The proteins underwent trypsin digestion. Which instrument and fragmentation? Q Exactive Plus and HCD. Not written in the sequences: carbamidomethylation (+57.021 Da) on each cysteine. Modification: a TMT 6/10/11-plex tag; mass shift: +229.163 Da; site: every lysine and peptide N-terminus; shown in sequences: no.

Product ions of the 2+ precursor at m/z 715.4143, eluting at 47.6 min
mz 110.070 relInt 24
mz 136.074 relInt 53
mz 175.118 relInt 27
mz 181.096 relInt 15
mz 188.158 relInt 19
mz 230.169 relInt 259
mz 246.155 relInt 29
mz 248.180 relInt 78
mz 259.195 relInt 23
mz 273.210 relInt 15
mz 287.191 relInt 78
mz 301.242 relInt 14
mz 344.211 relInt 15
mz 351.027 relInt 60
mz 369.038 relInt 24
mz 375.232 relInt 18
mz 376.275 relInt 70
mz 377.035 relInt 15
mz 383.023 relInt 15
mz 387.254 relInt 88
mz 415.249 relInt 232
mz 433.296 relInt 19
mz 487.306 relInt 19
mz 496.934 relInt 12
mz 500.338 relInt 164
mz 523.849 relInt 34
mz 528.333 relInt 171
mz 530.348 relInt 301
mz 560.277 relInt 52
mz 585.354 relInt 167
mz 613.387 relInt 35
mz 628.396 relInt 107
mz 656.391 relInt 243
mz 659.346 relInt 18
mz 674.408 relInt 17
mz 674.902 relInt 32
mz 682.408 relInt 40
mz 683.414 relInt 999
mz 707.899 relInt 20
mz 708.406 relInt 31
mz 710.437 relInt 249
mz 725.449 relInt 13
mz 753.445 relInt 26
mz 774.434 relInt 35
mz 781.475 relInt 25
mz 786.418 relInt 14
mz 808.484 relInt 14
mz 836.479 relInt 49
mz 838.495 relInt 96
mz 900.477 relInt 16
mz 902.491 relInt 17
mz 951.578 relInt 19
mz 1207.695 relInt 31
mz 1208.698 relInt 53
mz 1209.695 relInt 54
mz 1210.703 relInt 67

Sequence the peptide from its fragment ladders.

Taking the precursor at m/z 715.4143 with its charge of 2+, we get a neutral mass of 1428.814 Da.

y ions read from the C-terminal end; the starting point is water plus a proton (19.018):
y1 376.275: +357.257 = K(+229.16)
y2 433.296: +57.021 = G
y3 530.348: +97.052 = P
y5 774.434: +244.086 = a gap that fits D + E, or M(+15.99) + P (order open)
y? 902.491: +128.057 = a gap that fits Q, or A + G (order open)
The gap from the last y ion to the whole peptide (MH+) is 527.33, which corresponds to a gap (residues unknown)

Reading from the N-terminal end, the b series starts at a proton (1.007):
b1 287.191: +286.184 = G with the terminal +229.16
b2 415.249: +128.058 = Q
b3 528.333: +113.084 = L/I
b4 585.354: +57.021 = G
b5 656.391: +71.037 = A
b6 753.445: +97.054 = P
b7 900.477: +147.032 = M(+15.99)
What remains between the final b ion and the whole peptide (MH+, less water)? 511.33 = a gap (residues unknown)

Record: peptide GQIGAPM(+15.99)PGK, matched; mass 1428.816 Da, calculated. The mass differences alone cannot distinguish L from I.

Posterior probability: 0.99
Annotation: {"precursor-CH4SO++": 683.414, "y3": 530.348, "tag ion": 230.169, "y5-CH4SO": 710.437, "b5": 656.391, "b2": 415.249, "b3": 528.333, "b4": 585.354, "a3": 500.338, "a5": 628.396, "y7-CH4SO": 838.495, "a2": 387.254, "b1": 287.191, "y1": 376.275, "b7-CH4SO": 836.479, "y4-CH4SO": 613.387, "y5": 774.434, "b6": 753.445, "y6-CH4SO": 781.475, "a1": 259.195, "y2": 433.296, "y8-CH4SO": 951.578, "y7": 902.491, "b7": 900.477, "a6": 725.449}